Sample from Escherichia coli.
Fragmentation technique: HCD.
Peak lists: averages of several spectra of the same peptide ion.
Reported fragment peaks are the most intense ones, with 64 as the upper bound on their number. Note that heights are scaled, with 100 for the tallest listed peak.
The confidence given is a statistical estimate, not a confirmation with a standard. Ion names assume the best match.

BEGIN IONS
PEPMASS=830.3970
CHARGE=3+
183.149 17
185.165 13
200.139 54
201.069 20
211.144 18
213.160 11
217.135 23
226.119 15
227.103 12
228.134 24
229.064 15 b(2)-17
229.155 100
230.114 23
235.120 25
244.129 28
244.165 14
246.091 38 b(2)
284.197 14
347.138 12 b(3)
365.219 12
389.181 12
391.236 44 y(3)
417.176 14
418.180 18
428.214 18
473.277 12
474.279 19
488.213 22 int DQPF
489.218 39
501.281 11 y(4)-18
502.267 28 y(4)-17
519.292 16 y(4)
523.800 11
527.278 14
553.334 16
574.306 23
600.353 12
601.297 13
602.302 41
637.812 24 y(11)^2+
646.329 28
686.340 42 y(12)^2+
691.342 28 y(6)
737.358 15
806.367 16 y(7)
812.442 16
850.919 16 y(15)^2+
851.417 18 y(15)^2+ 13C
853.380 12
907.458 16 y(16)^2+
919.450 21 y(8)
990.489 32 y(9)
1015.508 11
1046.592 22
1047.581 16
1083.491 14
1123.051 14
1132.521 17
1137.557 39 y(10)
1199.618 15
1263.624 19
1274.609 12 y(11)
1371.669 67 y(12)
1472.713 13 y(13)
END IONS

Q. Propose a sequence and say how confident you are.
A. MNTNNTLDLTPHFALDGDQPFK
Reliability: 0.99
Alternatives: none in contention

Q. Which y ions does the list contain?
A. y3, y4, y6, y7, y8, y9, y10, y11, y12, y13, y15 and y16.